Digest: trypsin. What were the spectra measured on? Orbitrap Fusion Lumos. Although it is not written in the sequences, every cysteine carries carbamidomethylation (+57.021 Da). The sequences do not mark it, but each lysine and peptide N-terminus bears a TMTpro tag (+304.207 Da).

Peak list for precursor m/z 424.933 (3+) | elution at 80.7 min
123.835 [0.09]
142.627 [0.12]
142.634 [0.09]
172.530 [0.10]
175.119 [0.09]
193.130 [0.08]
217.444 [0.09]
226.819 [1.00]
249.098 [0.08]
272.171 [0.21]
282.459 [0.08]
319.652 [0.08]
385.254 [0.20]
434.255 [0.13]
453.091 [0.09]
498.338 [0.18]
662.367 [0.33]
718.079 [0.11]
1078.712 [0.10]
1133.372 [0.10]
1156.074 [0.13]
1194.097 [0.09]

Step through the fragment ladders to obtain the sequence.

Neutral precursor mass: 1271.777 Da, from m/z 424.933 at charge 3+.

y series read C-terminus first; origin at water plus a proton (19.018):
y1 175.119: +156.101 = R
y2 272.171: +97.052 = P
y3 385.254: +113.083 = L/I
y4 498.338: +113.084 = L/I
Subtracting the last y ion from MH+: 774.45 = a stretch of undetermined residues

b-ion ladder, read starting at the N-terminus, from a single proton (1.007):
b1 434.255: +433.248 = E with the terminal +304.21
b3 662.367: +228.112 = possibly D + L/I, or E + V, or M + P

Joining the ladders at b 662.367 and y 498.338: 113.09 = L/I

Reading, N- to C-terminus: E(228.112 Da)LLLPR (unresolved stretches are given as masses). Any L could be I.

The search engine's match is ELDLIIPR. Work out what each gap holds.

228.112: LD, 228.111 by calculation
Its calculated mass is 1271.777 Da, and the precursor gives 1271.777.

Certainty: 99%
Fragment assignments: 175.119 (y1), 193.130 (y3++), 272.171 (y2), 385.254 (y3), 434.255 (b1), 498.338 (y4), 662.367 (b3)